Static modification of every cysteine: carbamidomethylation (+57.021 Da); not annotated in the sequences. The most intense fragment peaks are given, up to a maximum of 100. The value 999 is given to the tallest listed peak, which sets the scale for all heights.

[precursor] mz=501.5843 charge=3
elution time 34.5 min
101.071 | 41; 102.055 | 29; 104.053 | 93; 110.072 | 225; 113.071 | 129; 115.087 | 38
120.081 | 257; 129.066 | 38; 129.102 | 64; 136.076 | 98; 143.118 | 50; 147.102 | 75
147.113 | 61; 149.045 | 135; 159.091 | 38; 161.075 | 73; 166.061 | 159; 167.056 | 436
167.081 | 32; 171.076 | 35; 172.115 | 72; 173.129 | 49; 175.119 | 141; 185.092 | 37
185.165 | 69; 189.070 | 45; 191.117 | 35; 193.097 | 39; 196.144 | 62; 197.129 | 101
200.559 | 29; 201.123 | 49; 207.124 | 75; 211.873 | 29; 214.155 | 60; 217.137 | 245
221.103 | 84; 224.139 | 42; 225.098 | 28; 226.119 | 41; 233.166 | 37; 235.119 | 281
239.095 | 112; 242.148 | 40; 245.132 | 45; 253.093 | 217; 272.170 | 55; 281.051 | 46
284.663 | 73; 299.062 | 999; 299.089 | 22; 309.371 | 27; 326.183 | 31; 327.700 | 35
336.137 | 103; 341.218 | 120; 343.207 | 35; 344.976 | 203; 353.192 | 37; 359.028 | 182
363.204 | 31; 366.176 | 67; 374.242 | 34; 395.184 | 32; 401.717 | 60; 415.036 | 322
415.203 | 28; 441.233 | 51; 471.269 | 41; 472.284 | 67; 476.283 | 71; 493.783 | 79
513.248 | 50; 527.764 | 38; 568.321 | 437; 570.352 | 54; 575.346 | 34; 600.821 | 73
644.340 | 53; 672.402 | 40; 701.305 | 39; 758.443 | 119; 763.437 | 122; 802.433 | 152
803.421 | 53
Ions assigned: imm(Q) = 101.071, imm(M) = 104.053, imm(H) = 110.072, imm(F) = 120.081, a2 = 161.075, y1 = 175.119, b2 = 189.070, y2 = 272.170, y5^2+ = 284.663, y3-NH3 = 326.183, b3 = 336.137, y3 = 343.207, y6^2+ = 353.192, int. LHD = 366.176, y7^2+ = 401.717, y4 = 471.269, int. FLHD = 513.248, y9^2+ = 527.764, y5 = 568.321, b6 = 701.305, y7 = 802.433
Rank 1: GMFLHDPHPQAPR
Probability: 0.99
PTMs: none
Precursor error: +4.1 ppm
Backbone bonds with an ion: 10 of 12
Protein match: Flagellar associated protein (CHLRE_06g268650v5, A0A2K3DN67)
Protein positions: 222-234

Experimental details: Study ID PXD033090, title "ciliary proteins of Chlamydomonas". Organism: Chlamydomonas reinhardtii. The study asks how different transition zone proteins control the protein composition of cilia in Chlamydomonas reinhardtii. Cilia were isolated from wild type and three transition zone mutants (tctn1, cep290, nphp4) and profiled by label-free proteomics. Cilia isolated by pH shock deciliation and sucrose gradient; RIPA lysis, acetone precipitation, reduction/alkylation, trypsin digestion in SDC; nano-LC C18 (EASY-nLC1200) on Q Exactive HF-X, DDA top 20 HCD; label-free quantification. Experimental condition: strain: 21gr (CC-1690, mt+); genotype: wild type; material: cilia. Digestion was done with trypsin. Fragment ions were generated by HCD.